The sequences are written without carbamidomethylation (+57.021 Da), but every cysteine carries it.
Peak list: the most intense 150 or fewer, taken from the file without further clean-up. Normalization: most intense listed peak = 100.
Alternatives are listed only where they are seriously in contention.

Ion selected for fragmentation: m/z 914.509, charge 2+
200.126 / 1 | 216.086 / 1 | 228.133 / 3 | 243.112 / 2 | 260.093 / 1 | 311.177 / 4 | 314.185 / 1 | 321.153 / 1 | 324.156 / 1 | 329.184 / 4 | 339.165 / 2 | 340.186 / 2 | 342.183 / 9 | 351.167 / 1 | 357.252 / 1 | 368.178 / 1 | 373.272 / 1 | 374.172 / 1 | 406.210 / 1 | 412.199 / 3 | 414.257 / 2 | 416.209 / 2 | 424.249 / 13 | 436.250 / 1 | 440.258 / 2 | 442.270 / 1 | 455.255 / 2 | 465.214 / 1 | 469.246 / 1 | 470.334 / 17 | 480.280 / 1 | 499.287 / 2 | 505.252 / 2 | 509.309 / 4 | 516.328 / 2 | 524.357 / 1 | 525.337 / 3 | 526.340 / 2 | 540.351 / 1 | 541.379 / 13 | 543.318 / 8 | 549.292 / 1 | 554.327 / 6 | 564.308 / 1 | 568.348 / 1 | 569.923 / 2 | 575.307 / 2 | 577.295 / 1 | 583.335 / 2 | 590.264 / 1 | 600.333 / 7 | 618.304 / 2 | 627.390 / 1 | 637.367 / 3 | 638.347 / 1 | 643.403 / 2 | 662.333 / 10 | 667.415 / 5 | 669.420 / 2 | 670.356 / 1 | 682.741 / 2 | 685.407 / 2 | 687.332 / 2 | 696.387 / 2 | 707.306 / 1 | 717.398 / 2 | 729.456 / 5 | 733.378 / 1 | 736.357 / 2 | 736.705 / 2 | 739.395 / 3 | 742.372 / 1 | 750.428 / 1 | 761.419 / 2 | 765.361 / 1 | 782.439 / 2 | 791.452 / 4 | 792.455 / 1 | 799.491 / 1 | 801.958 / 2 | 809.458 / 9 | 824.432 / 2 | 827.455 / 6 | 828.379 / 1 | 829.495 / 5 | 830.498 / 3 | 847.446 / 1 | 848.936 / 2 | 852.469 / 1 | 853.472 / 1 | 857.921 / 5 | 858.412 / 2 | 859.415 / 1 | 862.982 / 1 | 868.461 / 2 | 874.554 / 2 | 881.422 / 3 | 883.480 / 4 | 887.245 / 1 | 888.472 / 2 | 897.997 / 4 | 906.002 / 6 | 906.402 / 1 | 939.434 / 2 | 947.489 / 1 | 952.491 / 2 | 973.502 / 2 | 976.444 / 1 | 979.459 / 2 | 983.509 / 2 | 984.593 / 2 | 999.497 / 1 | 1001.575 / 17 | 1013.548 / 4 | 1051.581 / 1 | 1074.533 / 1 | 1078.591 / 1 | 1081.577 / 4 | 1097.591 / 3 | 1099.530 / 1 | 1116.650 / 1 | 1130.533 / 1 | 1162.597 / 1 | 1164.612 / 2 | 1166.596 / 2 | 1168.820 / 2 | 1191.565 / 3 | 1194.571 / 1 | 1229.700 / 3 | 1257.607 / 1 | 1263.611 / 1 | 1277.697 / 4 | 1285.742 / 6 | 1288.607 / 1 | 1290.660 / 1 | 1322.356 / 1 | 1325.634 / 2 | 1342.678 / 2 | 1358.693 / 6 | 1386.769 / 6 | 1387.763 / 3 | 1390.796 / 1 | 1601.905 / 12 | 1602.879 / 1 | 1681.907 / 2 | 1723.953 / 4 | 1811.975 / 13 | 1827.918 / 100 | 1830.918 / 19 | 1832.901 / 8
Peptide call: NITITGNIGNTSTAPILK (confident, 99%)
Formula: C79H138N22O27
Bond coverage: 10 of 17
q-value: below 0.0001
Taxon: Flavobacterium johnsoniae
Neutral mass: 1827.003 Da
Stretches of unproven order: N1-I2, N7-I8, G9-T11, S12-T13, P15-L17
Fragment assignments: 228.133 b2, 311.177 b3-H2O, 329.184 b3, 424.249 b4-H2O, 442.270 b4, 470.334 y4, 541.379 y5, 543.318 b5, 600.333 b6, 729.456 y7, 750.428 y15^2, 809.458 b8-H2O, 827.455 b8, 906.002 parent-NH3^2, 1001.575 y10, 1081.577 b11-H2O, 1358.693 b14, 1386.769 y14, 1387.763 y14 isotope, 1681.907 b17
Probable co-eluting peptide: GGQVVLLTNTLASPTTEK, charge 2, m/z 915.01; its peaks: 243.112 b3, 575.307 y5, 667.415 b7, 733.378 y7, 1162.597 y11

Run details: The biological material was derived from Flavobacterium johnsoniae. Proteolytic enzyme: trypsin. The instrument used was timsTOF Pro.